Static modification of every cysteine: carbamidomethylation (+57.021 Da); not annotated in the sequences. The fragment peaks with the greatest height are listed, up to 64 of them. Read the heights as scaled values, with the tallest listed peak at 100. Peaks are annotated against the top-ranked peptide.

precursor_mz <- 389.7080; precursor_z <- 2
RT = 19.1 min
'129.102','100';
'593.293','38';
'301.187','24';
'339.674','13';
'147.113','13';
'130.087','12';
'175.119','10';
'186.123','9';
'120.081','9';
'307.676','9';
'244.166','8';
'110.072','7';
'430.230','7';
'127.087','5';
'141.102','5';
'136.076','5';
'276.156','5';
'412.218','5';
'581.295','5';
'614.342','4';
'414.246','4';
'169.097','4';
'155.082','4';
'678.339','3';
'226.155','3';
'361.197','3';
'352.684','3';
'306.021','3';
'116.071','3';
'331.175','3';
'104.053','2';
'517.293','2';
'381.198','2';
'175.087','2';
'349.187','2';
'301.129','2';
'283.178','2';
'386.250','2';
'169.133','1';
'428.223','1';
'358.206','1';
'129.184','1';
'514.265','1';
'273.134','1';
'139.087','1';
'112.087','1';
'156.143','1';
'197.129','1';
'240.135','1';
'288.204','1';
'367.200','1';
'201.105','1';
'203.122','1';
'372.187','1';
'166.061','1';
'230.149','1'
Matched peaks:
147.11: y1
244.17: y2
301.19: y3
430.23: y4
593.29: y5
361.20: y6++
186.12: b2
349.19: b3
129.10: y1-H2O
130.09: y1-NH3
226.16: y2-H2O
283.18: y3-H2O
412.22: y4-H2O
352.68: y6-NH3++
169.10: b2-NH3
331.18: b3-H2O
381.20: parent-NH3++
136.08: immonium Y
Best hit: GKYEGPK (high, 99%)
PTMs: none | Calculated monoisotopic mass: 777.4021 Da | Share of listed intensity explained: 67% | Cleavages seen: 6 of 6 | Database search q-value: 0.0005 | Organism: Homo sapiens

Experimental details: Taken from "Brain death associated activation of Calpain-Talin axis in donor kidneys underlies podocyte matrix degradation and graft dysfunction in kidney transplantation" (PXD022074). Sampled organism(s): Homo sapiens. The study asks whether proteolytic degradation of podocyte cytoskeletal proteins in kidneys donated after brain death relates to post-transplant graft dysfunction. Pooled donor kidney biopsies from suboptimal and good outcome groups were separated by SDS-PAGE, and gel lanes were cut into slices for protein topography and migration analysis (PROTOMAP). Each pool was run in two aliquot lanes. Recorded for this sample: run type: fraction series; material: kidney cortex biopsy, pooled; fraction: gel slice 13. The peptides come from proteins digested with trypsin. MS instrument: Q Exactive HF.